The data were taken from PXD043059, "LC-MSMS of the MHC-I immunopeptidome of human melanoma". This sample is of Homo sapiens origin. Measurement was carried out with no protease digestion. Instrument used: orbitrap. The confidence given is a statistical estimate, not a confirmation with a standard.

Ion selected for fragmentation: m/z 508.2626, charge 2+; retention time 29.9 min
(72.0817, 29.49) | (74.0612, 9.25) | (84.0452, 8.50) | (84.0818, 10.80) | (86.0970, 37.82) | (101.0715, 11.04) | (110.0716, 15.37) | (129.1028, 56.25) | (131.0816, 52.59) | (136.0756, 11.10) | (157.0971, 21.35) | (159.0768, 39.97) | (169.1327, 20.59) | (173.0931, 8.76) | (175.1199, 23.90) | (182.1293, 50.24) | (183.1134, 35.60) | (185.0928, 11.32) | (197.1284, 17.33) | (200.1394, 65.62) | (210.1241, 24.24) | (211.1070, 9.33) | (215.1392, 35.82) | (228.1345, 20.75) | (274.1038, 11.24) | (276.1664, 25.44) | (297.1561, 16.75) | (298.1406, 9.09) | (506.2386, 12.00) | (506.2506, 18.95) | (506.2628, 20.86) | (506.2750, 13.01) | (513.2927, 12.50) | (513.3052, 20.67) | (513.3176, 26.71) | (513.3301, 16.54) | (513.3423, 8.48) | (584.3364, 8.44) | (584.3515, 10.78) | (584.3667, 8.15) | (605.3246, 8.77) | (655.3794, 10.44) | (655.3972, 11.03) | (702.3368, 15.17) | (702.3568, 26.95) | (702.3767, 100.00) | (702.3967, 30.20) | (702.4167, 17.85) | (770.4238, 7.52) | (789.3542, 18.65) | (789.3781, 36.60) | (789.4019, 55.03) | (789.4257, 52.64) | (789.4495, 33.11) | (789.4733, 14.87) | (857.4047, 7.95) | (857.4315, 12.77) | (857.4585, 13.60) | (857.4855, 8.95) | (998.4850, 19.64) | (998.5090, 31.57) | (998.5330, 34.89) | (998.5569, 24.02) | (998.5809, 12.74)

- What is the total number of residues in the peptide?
  Length: 10 residues.

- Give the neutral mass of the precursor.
  1014.511 Da, i.e. (m/z − 1.00728) × 2.

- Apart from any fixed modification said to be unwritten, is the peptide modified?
  No modifications to list.

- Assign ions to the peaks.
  [(175.1199, "y1"), (513.3176, "y4"), (584.3515, "y5"), (655.3972, "y6"), (770.4238, "y7"), (857.4585, "y8"), (159.0768, "b2"), (131.0816, "a2"), (84.0452, "imm(Q-NH3)"), (86.0970, "imm(L/I)"), (101.0715, "imm(Q)")]

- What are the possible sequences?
  SASDAAPLQR, probability 0.99

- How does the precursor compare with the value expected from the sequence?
  Theory gives m/z 508.2620; the error is then +1.2 ppm.

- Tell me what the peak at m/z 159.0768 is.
  m/z 159.0768 is due to b2, that is, the first 2 residues (SA), charge 1+.